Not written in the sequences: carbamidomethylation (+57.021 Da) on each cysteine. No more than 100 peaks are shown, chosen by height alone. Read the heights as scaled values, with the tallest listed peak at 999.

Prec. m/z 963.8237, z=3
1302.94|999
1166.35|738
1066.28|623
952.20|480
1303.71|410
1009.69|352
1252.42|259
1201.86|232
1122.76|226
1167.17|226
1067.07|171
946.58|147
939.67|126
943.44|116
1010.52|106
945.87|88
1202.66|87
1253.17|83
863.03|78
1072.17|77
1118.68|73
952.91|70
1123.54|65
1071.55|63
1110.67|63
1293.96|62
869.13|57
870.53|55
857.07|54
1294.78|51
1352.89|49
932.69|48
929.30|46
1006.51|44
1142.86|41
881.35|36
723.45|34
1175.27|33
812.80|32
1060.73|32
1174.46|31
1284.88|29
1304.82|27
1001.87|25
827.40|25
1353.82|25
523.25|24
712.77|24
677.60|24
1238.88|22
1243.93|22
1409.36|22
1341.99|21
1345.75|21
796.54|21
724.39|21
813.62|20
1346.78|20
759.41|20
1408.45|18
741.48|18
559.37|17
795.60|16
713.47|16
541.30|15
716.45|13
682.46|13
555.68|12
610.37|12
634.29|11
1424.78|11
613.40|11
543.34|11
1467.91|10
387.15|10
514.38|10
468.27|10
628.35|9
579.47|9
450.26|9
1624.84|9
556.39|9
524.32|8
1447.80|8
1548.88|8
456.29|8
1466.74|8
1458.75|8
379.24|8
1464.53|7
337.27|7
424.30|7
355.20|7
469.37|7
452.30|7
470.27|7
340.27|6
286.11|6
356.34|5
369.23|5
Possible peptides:
* WVTTASLLDYDTVAGADK[Label:13C(6)15N(2)]FGNICVVR[Label:13C(6)15N(4)] (confidence 99%)
PTMs: a heavy SILAC label on K18 and a heavy SILAC label on R26
Monoisotopic mass: 2888.4497 Da
Source protein: Splicing factor 3B subunit 3 (SF3B3, Q15393)
Position in protein: 1032-1057
Neutral mass: 2888.449 Da
Matched peaks:
1302.94,y24^2
1166.35,y21^2
1066.28,y19^2
952.20,y17^2
1009.69,y18^2
1252.42,y23^2
1201.86,y22^2
1122.76,y20^2
943.44,y17-NH3^2 or y17-H2O^2
1110.67,y9
870.53,y16^2
812.80,y15^2
1060.73,b20^2
827.40,y7
712.77,y13^2
677.60,y12^2

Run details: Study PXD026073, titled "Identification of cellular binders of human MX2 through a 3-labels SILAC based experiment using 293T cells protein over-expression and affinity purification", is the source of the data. The specimen is from Homo sapiens. Recorded for this sample: strain: 293T; material: cell lysate; extract: streptavidin affinity purification. Enzyme: trypsin. Instrument for these spectra: LTQ Orbitrap Velos. Fragment masses are of low resolution, good to about 0.5 m/z.